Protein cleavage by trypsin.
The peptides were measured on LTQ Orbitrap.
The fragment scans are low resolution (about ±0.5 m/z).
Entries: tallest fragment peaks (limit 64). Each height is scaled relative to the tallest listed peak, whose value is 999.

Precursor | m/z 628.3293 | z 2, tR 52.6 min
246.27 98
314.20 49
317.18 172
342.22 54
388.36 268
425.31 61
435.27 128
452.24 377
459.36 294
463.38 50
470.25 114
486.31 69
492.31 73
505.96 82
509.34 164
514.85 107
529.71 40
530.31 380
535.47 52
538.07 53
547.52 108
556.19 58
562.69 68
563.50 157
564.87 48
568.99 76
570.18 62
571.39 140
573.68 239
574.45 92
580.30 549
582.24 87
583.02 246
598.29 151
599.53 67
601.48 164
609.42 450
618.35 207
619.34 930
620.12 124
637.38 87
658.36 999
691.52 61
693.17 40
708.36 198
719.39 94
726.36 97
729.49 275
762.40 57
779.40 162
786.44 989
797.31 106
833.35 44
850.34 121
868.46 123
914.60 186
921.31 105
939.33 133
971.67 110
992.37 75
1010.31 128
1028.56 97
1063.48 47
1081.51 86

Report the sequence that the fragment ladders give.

For precursor m/z 628.3293 and charge 2+: neutral mass 1254.644 Da.

Reading from the C-terminal end, the y series starts at water plus a proton (19.018):
y2 246.27: +227.25 = a gap, perhaps A + R, or K/Q + V, or L/I + N
y3 317.18: +70.91 = A
y4 388.36: +71.18 = A
y5 459.36: +71.00 = A
y6 530.31: +70.95 = A
y7 601.48: +71.17 = A
y8 658.36: +56.88 = G
y9 729.49: +71.13 = A
y10 786.44: +56.95 = G
y11 914.60: +128.16 = K/Q
y12 971.67: +57.07 = G
y13 1028.56: +56.89 = G
From the last y ion to the intact peptide (MH+): 227.09 = a gap, perhaps A + R, or K/Q + V, or L/I + N

Starting from a proton (1.007), the b series reads from the N-terminus:
b ion 342.22: +341.21 = a gap, left open
b ion 470.25: +128.03 = K/Q
b ion 598.29: +128.04 = a gap, perhaps K/Q, or A + G
b ion 726.36: +128.07 = a gap, perhaps K/Q, or A + G
b ion 797.31: +70.95 = A
b ion 868.46: +71.15 = A
b ion 939.33: +70.87 = A
b ion 1081.51: +142.18 = tentatively A + A
From the final b ion to the full peptide (MH+, water subtracted): 156.13 = R

The complement of y 246.27 lies 71.12 from b 1081.51: A

Result: [227.09]GG(K/Q)GAGAAAAAAR, incomplete where a mass is shown.

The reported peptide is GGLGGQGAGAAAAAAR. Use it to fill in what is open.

227.09: GGL, 227.127 by calculation
Its calculated mass is 1254.643 Da, and the precursor gives 1254.644.

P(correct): 99%
Peak annotations:
m/z 246.27: y2
m/z 314.20: a5
m/z 317.18: y3
m/z 342.22: b5
m/z 388.36: y4
m/z 452.24: b6-H2O
m/z 459.36: y5
m/z 470.25: b6
m/z 486.31: y12²⁺
m/z 509.34: b7-H2O
m/z 514.85: y13²⁺
m/z 530.31: y6
m/z 571.39: y14²⁺
m/z 580.30: b8-H2O
m/z 598.29: b8
m/z 601.48: y7
m/z 619.34: p-H2O²⁺
m/z 637.38: b9-H2O
m/z 658.36: y8
m/z 708.36: b10-H2O
m/z 726.36: b10
m/z 729.49: y9
m/z 779.40: b11-H2O
m/z 786.44: y10
m/z 797.31: b11
m/z 850.34: b12-H2O
m/z 868.46: b12
m/z 914.60: y11
m/z 939.33: b13
m/z 971.67: y12
m/z 992.37: b14-H2O
m/z 1028.56: y13
m/z 1063.48: b15-H2O
m/z 1081.51: b15